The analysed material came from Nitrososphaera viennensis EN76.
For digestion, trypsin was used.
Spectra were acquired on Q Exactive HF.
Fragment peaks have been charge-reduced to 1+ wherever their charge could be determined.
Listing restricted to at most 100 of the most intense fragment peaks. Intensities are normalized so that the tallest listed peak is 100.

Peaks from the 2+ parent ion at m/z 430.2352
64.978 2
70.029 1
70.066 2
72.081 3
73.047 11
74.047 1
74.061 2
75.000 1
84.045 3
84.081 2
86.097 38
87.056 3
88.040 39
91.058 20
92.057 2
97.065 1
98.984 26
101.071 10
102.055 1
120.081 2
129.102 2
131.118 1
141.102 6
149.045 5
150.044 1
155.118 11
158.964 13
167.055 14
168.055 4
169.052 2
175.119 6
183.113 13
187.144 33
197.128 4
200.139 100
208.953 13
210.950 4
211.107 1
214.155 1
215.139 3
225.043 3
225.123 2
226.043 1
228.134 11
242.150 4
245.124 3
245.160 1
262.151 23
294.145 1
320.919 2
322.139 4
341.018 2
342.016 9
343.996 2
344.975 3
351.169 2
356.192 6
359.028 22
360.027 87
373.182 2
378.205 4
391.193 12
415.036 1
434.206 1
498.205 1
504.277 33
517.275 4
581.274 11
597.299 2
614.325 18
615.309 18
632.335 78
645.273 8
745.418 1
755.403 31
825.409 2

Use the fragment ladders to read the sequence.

Precursor m/z 430.2352 at 2+ works out to 858.456 Da neutral mass.

y ions in order from the C-terminus, measured from water plus a proton (19.018):
y1 175.119: +156.101 = R
y2 262.151: +87.032 = S
y3 391.193: +129.042 = E
y4 504.277: +113.084 = L/I
y5 632.335: +128.058 = Q
y6 745.418: +113.083 = L/I
MH+ - last y ion: 114.05 = N

Reading the b ions from the N-terminus, with a proton (1.007) as the start:
b2 228.134: +227.127 = possibly A + R, or L/I + N, or Q + V (order not shown)
b3 356.192: +128.058 = Q

Matched peptide: NIQLESR. Calculated mass: 858.456 Da. Note that the steps do not separate L from I.

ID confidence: very high
Labelled peaks: 175.119 y1 | 262.151 y2 | 391.193 y3 | 504.277 y4 | 632.335 y5 | 745.418 y6 | 228.134 b2 | 356.192 b3 | 245.124 y2-NH3 | 373.182 y3-H2O | 614.325 y5-H2O | 615.309 y5-NH3 | 211.107 b2-NH3 | 87.056 a1 | 200.139 a2 | 214.155 internal-IQ-CO | 242.150 internal-IQ | 84.045 imm. E-H2O | 86.097 imm. L/I | 101.071 imm. Q | 102.055 imm. E